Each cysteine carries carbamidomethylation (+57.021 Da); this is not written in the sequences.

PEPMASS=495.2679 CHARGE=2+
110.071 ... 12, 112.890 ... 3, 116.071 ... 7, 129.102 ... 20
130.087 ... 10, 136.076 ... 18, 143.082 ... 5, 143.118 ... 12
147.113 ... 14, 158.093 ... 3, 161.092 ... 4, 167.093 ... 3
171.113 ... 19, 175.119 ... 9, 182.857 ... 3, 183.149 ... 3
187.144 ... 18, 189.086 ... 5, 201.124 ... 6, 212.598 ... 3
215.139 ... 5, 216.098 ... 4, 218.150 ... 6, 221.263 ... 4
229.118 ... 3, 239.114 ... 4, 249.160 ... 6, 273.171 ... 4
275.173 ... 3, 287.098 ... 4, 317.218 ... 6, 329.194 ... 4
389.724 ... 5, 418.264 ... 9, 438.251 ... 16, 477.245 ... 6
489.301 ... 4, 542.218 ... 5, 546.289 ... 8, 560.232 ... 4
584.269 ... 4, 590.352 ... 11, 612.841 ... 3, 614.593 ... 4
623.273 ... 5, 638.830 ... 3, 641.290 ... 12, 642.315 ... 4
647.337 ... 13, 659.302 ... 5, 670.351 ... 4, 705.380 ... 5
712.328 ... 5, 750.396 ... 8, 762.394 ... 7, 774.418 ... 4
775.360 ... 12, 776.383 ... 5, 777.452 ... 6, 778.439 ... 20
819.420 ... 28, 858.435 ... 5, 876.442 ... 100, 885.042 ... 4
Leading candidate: IGGGDTATVAK (prob. 99%)
Modified residues: none | Chemical formula: C41H72N12O16 | Calculated monoisotopic mass: 988.5189 Da | Mass error: +2.3 ppm | Cleavages seen: 10 of 10 | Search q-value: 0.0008 | Precursor neutral mass: 988.521 Da | Specificity: one end was not made by the enzyme
Peak annotations:
y1: 147.113
y2: 218.150
y3: 317.218
y4: 418.264
y5: 489.301
y6: 590.352
y7: 705.380
y8: 762.394
y9: 819.420
y10: 876.442
b2: 171.113
y1-H2O: 129.102
y1-NH3: 130.087
y2-NH3: 201.124
y10-H2O: 858.435
a2: 143.118
int. GGGD: 287.098

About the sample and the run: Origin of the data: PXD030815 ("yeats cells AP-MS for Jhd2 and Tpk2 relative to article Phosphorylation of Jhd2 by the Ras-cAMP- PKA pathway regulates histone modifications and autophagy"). Biological source: Saccharomyces cerevisiae. Sample details: material: affinity-purified protein complexes from cell lysate; medium: YPD rich medium; time: grown to OD600 1.0; extract: anti-FLAG or IgG bead affinity purification, on-bead trypsin digest. Proteins were digested with trypsin. MS/MS on Q Exactive HF, fragmentation by HCD.